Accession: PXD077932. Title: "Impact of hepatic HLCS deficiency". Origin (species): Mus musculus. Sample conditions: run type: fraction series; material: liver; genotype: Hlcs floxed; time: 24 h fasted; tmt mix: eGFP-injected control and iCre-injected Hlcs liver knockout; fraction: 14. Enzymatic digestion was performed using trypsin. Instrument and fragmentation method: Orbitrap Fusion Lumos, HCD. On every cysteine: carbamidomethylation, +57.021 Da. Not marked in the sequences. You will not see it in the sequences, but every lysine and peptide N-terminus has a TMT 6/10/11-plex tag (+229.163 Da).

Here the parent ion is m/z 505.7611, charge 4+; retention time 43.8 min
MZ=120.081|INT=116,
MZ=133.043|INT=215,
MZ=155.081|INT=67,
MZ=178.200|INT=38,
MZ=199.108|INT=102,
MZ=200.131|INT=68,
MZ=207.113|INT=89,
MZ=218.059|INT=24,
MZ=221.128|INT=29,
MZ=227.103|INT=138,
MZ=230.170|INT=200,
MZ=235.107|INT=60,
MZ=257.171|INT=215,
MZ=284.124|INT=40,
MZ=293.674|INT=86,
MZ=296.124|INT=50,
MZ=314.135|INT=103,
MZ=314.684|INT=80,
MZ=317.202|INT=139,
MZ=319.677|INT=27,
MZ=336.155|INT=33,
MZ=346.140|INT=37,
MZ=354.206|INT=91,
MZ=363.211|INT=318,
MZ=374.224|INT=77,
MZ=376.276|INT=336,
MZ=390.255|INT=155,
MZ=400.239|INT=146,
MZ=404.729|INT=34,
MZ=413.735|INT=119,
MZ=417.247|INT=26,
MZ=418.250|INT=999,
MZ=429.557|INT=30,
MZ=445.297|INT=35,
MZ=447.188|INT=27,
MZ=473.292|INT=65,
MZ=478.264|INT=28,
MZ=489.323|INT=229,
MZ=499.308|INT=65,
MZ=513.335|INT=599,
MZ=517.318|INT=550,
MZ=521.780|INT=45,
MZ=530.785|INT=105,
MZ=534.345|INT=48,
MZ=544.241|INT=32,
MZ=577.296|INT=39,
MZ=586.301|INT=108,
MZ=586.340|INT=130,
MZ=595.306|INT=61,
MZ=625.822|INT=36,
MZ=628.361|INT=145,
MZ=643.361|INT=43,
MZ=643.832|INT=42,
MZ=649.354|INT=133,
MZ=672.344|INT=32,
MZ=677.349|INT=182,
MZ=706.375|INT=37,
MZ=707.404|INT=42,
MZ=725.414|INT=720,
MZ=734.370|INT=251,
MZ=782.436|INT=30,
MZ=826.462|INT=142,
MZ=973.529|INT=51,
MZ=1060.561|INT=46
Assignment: STVCGPESFTPDHK (99%)
Modified residues: only the fixed ones | Molecular formula: C82[13C]8H140N20[15N]2O28S | Matched intensity: 90% | Protein: Sarcosine dehydrogenase, mitochondrial (Sardh, Q99LB7) | Location: 379-392 | Precursor neutral mass: 2019.015 Da | Stretches of unproven order: none
Peak identities:
y1: 376.276
y2: 513.335
y2++: 257.171
y3: 628.361
y3++: 314.684
y4: 725.414
y4++: 363.211
y5: 826.462
y5++: 413.735
y6: 973.529
y7: 1060.561
y7++: 530.785
y8++: 595.306
y9++: 643.832
y9+++: 429.557
y10++: 672.344
b1: 317.202
b2: 418.250
b3: 517.318
b4: 677.349
b5: 734.370
y4-H2O: 707.404
y4-H2O++: 354.206
y5-H2O++: 404.729
y6-H2O++: 478.264
y7-H2O++: 521.780
y8-H2O++: 586.301
b2-H2O: 400.239
b3-H2O: 499.308
a2: 390.255
a3: 489.323
a4: 649.354
a5: 706.375
internal GP: 155.081
internal TP: 199.108
internal SF-CO: 207.113
internal CG: 218.059
internal PE: 227.103
internal SF: 235.107
internal GPE: 284.124
internal PES-H2O: 296.124
internal PES: 314.135
internal SFT: 336.155
imm F: 120.081
imm C(cam): 133.043
tag ion: 230.170